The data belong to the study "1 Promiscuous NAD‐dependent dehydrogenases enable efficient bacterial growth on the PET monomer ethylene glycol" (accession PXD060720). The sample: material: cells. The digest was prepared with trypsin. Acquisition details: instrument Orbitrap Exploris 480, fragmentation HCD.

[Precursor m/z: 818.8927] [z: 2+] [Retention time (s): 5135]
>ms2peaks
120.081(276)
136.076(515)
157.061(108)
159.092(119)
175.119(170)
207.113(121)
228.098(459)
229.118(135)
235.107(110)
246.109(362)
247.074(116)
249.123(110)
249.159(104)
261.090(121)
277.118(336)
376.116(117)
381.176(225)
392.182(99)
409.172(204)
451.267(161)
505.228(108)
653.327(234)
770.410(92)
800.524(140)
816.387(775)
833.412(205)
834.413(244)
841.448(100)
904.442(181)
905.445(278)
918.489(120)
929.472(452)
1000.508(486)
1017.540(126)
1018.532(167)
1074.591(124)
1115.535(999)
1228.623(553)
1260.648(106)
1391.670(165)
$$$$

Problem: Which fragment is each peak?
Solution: y1 175.119 | y3 451.267 | y5 653.327 | y6 816.387 | y7 929.472 | y8 1000.508 | y9 1115.535 | y10 1228.623 | b3 246.109 | b4 409.172 | b2-H2O 157.061 | b3-H2O 228.098 | a4 381.176 | internal AY-CO 207.113 | internal LD 229.118 | internal AY 235.107 | internal YLD 392.182 | immonium Y 136.076

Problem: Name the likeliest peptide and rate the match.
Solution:
1. SSAYLDAIYSDLYR - high, 99%

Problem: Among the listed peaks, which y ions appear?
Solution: y1, y3, y5, y6, y7, y8, y9 and y10.

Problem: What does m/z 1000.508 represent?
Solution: m/z 1000.508 corresponds to y8, i.e. the last 8 residues (AIYSDLYR), charge 1+.